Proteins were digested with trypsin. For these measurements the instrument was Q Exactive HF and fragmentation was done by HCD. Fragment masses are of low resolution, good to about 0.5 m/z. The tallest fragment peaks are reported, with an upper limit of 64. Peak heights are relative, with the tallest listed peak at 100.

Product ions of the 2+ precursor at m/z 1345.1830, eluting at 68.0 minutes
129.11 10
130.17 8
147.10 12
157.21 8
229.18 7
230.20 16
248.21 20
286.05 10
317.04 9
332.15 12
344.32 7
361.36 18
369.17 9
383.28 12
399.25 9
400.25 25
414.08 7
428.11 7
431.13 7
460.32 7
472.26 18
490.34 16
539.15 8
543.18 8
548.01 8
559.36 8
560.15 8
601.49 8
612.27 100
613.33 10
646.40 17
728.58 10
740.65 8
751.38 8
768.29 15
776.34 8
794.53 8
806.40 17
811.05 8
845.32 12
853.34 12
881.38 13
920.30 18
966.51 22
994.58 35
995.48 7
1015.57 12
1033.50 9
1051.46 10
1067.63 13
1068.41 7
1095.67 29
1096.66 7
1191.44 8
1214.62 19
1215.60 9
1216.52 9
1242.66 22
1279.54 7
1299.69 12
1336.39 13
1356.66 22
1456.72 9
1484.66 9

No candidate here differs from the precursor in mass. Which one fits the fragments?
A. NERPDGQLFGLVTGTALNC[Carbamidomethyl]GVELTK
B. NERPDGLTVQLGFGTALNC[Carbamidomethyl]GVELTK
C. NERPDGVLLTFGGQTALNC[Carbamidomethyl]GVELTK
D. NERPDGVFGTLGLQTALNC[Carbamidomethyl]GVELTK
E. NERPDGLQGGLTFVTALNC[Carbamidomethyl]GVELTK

Option C: NERPDGVLLTFGGQTALNC[Carbamidomethyl]GVELTK.

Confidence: firm
Annotated peaks:
y1 147.10
y2 248.21
y3 361.36
y4 490.34
y6 646.40
y7 806.40
y9 1033.50
b3 400.25
b5 612.27
b7 768.29
b8 881.38
b9 994.58
b10 1095.67
b11 1242.66
b12 1299.69
b13 1356.66
b14 1484.66
y1-H2O 129.11
y2-H2O 230.20
y3-NH3 344.32
y4-H2O 472.26
y9-H2O 1015.57
b3-NH3 383.28
b7-NH3 751.38
a9 966.51
a10 1067.63
a11 1214.62
a14 1456.72
precursor-H2O²⁺ 1336.39
b5 13C 613.33
b9 13C 995.48
b10 13C 1096.66